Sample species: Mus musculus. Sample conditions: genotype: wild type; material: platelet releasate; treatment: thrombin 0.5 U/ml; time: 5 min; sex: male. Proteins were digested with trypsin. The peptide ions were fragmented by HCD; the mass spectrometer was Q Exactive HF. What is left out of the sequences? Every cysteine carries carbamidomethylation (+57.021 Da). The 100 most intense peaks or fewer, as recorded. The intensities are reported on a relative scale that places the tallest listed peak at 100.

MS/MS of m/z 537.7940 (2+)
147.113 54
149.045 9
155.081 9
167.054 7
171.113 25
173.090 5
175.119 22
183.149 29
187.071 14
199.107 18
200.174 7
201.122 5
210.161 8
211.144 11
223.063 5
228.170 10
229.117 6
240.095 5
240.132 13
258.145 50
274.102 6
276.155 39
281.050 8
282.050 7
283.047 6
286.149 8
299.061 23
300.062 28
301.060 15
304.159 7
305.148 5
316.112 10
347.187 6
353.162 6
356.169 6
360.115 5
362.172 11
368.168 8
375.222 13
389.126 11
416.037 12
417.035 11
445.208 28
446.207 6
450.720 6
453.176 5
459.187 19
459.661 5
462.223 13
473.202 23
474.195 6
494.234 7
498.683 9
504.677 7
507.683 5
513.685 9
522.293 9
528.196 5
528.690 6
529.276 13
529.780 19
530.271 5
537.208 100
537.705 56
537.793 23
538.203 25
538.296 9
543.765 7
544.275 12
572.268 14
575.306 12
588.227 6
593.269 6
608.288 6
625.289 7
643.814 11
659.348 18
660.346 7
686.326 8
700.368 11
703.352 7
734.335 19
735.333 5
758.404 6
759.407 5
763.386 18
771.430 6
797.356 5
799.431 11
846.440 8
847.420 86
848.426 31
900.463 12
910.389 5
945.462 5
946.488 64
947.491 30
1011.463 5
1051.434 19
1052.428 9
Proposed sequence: KVIN[Ammonia-loss]DFVEK - 70%
Peaks accounted for:
147.113	y1 +K
276.155	y2 +E
375.222	y3 +V
522.293	y4 +F
734.335	y6 +N[Ammonia-loss]D
847.420	y7 +I
946.488	y8 +V
228.170	b2 +KV
700.368	b6
799.431	b7 +V
258.145	y2-H2O
210.161	b2-H2O
211.144	b2-NH3
200.174	a2
529.276	precursor-NH3 2+
537.793	precursor 2+
362.172	internal-DFV
459.187	internal-N[Ammonia-loss]DFV
473.202	internal-IN[Ammonia-loss]DF
538.296	precursor 2+ isotope
735.333	y6 isotope
848.426	y7 isotope
947.491	y8 isotope